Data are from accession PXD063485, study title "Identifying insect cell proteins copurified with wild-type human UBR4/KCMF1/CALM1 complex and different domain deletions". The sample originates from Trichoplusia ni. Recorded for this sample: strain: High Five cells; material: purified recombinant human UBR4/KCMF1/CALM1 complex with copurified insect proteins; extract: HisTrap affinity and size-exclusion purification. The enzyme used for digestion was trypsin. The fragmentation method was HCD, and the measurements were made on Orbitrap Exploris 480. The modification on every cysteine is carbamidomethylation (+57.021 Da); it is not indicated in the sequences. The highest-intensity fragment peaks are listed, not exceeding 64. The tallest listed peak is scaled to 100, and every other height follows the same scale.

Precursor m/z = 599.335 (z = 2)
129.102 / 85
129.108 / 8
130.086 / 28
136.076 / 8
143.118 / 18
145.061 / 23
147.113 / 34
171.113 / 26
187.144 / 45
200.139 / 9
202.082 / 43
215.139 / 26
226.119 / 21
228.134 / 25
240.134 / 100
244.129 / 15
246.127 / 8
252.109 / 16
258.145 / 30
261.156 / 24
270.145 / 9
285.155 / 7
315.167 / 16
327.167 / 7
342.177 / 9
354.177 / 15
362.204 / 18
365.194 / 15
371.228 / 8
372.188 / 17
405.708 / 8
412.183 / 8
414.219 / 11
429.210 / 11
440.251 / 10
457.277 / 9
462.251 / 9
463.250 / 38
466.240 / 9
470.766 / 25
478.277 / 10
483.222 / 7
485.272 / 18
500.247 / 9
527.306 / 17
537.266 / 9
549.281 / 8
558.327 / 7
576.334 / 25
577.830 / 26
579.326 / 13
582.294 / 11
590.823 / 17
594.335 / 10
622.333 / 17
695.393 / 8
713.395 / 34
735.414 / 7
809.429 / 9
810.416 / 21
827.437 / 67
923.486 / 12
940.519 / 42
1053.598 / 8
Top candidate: [Carbamyl]-TLINHLTTNK [90%]
Molecular formula: C51H88N16O17 | Cleavages seen: 9 of 9 | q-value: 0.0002 | Source protein: Eukaryotic translation initiation factor 3 subunit E (LOC113502235, A0A7E5WFR3) | Species: Trichoplusia ni | Order taken from the database: none
Peak labels: 129.10: y1-H2O+; 130.09: y1-NH3+; 145.06: b1+; 147.11: y1+; 187.14: LT-CO internal; 200.14: IN-CO internal; 215.14: LT internal; 228.13: IN internal; 240.13: b2-H2O+; 244.13: y2-NH3+; 252.11: NH internal; 258.15: b2+; 261.16: y2+; 362.20: y3+; 365.19: INH internal; 371.23: b3+; 405.71: y7-NH3++; 414.22: y7++; 457.28: a4+; 462.25: y8-NH3++; 463.25: y4+; 466.24: NHLT internal; 470.77: y8++; 478.28: LINH internal; 485.27: b4+; 527.31: y9++; 558.33: y5-H2O+; 576.33: y5+; 590.82: parent-NH3++; 594.34: a5+; 622.33: b5+; 713.40: y6+; 735.41: b6+; 809.43: y7-H2O+; 810.42: y7-NH3+; 827.44: y7+; 923.49: y8-NH3+; 940.52: y8+; 1053.60: y9+